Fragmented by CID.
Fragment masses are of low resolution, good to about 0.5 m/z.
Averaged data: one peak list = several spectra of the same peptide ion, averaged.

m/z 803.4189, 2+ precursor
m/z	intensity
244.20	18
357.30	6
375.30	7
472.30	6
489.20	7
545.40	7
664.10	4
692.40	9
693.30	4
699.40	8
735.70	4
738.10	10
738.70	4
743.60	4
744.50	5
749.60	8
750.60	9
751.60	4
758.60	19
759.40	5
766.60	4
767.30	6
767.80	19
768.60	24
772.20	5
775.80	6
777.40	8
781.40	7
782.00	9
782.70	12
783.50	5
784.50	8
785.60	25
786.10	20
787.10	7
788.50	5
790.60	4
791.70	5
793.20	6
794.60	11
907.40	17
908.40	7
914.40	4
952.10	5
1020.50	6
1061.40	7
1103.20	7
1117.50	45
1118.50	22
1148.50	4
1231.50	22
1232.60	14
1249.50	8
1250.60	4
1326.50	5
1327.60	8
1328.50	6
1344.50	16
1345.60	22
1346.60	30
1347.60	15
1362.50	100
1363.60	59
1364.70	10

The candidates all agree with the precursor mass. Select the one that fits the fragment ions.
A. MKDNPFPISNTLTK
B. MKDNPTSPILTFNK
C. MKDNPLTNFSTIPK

Answer C: MKDNPLTNFSTIPK. Matches (b and y ions) = 8 for A, 9 for B and 18 for C.

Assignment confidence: 0.99
Marked peaks: 1362.50: b(12), 1363.60: b(12) isotope, 1117.50: y(10), 1346.60: y(12), 1231.50: y(11) or b(11)-H2O, 1118.50: y(10) isotope, 1345.60: b(12)-NH3, 244.20: y(2), 907.40: y(8), 1344.50: b(12)-H2O, 1347.60: y(12) isotope, 794.60: parent-H2O^2+, 738.10: y(13)^2+, 692.40: y(6), 1249.50: b(11), 699.40: b(6), 545.40: y(5), 1061.40: b(9), 489.20: b(4), 908.40: y(8) isotope, 357.30: y(3), 472.30: b(4)-NH3, 1020.50: y(9), 1250.60: b(11) isotope, 914.40: b(8), 693.30: y(6) isotope, 1148.50: b(10)